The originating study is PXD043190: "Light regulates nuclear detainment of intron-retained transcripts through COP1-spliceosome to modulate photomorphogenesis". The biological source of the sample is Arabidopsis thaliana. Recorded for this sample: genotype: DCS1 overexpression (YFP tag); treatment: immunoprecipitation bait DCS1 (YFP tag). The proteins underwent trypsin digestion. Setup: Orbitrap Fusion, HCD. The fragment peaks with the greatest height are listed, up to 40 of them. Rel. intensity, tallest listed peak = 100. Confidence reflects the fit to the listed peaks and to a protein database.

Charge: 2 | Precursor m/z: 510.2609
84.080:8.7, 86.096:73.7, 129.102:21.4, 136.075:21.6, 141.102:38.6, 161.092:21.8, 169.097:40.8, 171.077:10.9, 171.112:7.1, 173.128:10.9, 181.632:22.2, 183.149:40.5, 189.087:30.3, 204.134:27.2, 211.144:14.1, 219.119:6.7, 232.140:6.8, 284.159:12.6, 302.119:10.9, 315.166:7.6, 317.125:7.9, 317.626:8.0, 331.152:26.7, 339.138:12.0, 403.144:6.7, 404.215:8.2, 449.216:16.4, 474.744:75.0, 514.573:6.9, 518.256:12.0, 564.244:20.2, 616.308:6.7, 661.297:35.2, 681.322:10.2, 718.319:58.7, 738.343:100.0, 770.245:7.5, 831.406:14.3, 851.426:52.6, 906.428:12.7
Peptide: APLGYNAEGK [very high, 99%]
Modifications: none; Formula: C45H70N12O15; Monoisotopic mass: 1018.5084 Da; From protein: NADH-cytochrome b5 reductase-like protein (CBR2, P83291); Residues: 118-127; Neutral mass: 1018.507 Da; Order not fixed by the main ion series: A7-E8, G9-K10
Peak annotations: 204.134 = y(2) +GK; 404.215 = y(4) +AE; 518.256 = y(5) +N; 681.322 = y(6) +Y; 738.343 = y(7) +G; 851.426 = y(8) +L; 474.744 = y(9)²⁺ +P; 169.097 = b(2) +AP; 616.308 = b(6); 129.102 = y(1)-H2O; 315.166 = y(3)-H2O; 141.102 = a(2); 171.112 = int LG; 183.149 = int PL-CO; 211.144 = int PL; 84.080 = Imm-K-NH3; 86.096 = Imm-L/I; 136.075 = Imm-Y